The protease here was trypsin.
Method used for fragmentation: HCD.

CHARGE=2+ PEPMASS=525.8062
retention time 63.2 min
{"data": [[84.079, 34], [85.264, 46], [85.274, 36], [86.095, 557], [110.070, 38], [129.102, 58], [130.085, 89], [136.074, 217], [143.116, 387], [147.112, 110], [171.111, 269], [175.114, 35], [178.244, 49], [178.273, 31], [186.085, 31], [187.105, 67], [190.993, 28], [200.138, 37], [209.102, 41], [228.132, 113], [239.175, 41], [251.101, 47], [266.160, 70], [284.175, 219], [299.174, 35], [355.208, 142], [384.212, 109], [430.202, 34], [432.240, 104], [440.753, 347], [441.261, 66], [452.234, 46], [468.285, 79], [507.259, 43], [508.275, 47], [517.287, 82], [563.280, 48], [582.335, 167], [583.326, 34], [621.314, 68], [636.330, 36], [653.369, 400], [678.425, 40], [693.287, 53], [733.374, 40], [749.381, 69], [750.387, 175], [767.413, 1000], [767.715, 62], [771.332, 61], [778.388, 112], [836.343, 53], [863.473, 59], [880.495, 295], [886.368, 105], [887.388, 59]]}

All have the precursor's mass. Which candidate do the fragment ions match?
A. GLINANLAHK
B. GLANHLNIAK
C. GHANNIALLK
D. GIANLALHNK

Candidate A.

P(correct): 99%
Fragment ions:
767.413 → y7+
86.095 → imm(L/I)
653.369 → y6+
143.116 → a2+
440.753 → y8++
880.495 → y8+
171.111 → b2+
284.175 → y2+
750.387 → y7-NH3+
582.335 → y5+
355.208 → y3+
228.132 → internal IN
147.112 → y1+
384.212 → y7++
432.240 → y8-NH3++
130.085 → y1-NH3+
517.287 → p-NH3++
468.285 → y4+
266.160 → y2-H2O+
863.473 → y8-NH3+
129.102 → y1-H2O+
209.102 → internal AH
110.070 → imm(H)
200.138 → internal IN-CO
583.326 → b6+
84.079 → imm(K-NH3)
186.085 → internal NA